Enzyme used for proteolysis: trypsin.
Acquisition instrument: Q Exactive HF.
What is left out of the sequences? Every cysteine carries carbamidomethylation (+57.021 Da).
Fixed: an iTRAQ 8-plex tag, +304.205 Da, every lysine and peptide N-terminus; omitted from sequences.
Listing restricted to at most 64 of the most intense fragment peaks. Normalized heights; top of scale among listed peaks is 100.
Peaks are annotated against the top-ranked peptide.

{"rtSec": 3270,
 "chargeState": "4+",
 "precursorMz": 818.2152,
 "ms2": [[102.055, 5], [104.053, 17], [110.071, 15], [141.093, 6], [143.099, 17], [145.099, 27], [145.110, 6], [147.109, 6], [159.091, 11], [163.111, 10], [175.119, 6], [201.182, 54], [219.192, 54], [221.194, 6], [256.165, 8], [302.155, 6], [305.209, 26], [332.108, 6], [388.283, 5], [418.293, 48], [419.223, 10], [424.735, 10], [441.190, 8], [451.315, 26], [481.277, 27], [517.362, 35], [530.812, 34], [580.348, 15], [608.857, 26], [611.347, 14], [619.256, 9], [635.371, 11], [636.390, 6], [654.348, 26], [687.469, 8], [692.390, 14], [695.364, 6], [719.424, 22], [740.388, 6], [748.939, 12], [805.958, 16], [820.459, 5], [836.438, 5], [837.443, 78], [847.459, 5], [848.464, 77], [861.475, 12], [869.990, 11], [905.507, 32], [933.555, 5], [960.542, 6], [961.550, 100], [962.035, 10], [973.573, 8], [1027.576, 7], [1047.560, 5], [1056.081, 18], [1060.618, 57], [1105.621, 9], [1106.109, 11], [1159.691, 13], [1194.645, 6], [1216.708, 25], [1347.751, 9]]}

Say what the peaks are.
451.315 y1 +K; 611.347 y2 +C; 740.388 y3 +E; 837.443 y4 +P; 419.223 y4²⁺; 635.371 y5²⁺ +K; 692.390 y6²⁺ +N; 748.939 y7²⁺ +L; 805.958 y8²⁺ +N; 869.990 y9²⁺ +Q; 905.507 y10²⁺ +A; 962.035 y11²⁺ +I; 1027.576 y12²⁺ +M; 1056.081 y13²⁺ +G; 1105.621 y14²⁺ +V; 418.293 b1 +L; 517.362 b2 +V; 719.424 b4 +SD; 848.464 b5 +E; 961.550 b6 +L; 1060.618 b7 +V; 1159.691 b8 +V; 1216.708 b9 +G; 1347.751 b10 +M; 861.475 y9-NH3²⁺; 1047.560 y13-NH3²⁺; 933.555 a6; 256.165 internal VVG; 302.155 internal GMI; 332.108 internal SDE; 102.055 imm(E); 104.053 imm(M)

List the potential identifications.
LVSDELVVGMIAQNLNKPECK
P(correct): 99%
Could also be: none

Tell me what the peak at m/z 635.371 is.
m/z 635.371 is y5²⁺: the last 5 residues (KPECK), charge 2+.

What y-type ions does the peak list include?
y1, y2, y3, y4, y5, y6, y7, y8, y9, y10, y11, y12, y13 and y14.